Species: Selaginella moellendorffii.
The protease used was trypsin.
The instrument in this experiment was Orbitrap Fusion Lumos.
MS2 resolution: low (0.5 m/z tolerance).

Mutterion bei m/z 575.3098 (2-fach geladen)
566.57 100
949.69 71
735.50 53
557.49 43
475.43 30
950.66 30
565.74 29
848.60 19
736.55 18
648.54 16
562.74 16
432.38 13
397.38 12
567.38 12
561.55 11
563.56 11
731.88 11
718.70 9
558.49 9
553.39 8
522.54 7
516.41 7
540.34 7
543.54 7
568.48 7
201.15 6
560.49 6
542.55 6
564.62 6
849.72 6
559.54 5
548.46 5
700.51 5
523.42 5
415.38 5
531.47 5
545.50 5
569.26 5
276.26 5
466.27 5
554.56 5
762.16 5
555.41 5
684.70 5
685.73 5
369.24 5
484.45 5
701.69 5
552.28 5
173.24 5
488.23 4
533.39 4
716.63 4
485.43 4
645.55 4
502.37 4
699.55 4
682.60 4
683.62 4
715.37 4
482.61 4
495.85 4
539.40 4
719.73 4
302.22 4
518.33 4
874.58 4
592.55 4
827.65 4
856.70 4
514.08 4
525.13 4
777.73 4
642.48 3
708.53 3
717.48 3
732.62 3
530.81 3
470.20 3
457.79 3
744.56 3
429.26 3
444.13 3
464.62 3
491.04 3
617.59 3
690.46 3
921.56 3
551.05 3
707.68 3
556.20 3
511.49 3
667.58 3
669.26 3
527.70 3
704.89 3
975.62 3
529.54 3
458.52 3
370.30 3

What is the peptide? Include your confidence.
TVTISSEGVTR [high]

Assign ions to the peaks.
276.26 → y2
432.38 → y4
561.55 → y5
648.54 → y6
735.50 → y7
848.60 → y8
949.69 → y9
475.43 → y9(2+)
502.37 → b5
874.58 → b9
975.62 → b10
397.38 → b4-H2O
484.45 → b5-H2O
700.51 → b7-H2O
856.70 → b9-H2O
566.57 → prec-H2O(2+)
736.55 → y7 M+1
849.72 → y8 M+1
950.66 → y9 M+1